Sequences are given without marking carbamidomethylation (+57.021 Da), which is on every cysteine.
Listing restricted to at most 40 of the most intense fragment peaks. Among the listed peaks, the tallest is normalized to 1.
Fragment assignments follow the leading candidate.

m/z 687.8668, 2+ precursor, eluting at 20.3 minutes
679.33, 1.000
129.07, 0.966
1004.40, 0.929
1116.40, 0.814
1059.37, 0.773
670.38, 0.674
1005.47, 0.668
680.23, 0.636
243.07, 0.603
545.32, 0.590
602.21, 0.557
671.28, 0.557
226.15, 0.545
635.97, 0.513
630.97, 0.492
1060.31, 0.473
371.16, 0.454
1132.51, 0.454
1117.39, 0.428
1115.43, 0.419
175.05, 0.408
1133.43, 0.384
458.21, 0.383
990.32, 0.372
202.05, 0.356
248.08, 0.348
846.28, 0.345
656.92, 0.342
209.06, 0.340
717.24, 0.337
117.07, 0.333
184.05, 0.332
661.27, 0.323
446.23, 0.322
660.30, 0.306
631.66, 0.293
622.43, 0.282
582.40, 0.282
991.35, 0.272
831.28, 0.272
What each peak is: y1-H2O at 129.07; b2 at 243.07; y2 at 248.08; b3 at 371.16; y4 at 458.21; y5 at 545.32; y12²⁺ at 630.97; y6 at 660.30; y8 at 846.28; y10 at 1004.40; y10+i at 1005.47; y11 at 1132.51; y11+i at 1133.43
Peptide: NKQGTSVDSPITK
Conf.: 99%
Molecular formula: C57H99N17O22
Calculated mass: 1373.7151 Da
Precursor mass error: +2.9 ppm
Intensity explained: 36%
Protein's organism: Exaiptasia diaphana
Order not shown by the fragments: G4-T5, S6-V7, P10-I11, T12-K13

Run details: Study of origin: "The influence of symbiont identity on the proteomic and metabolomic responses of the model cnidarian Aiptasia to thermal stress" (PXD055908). The sample under study is from Exaiptasia diaphana. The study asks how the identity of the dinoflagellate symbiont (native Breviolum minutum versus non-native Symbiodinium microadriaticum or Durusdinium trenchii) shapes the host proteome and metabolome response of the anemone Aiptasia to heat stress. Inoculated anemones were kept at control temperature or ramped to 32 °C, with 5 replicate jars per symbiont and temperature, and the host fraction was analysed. Sample conditions: material: host tissue fraction (symbionts removed). Proteins were cut into peptides with trypsin. How were the spectra acquired? On Orbitrap Fusion Lumos, using HCD. Low-resolution MS/MS; allow 0.5 m/z on fragment masses.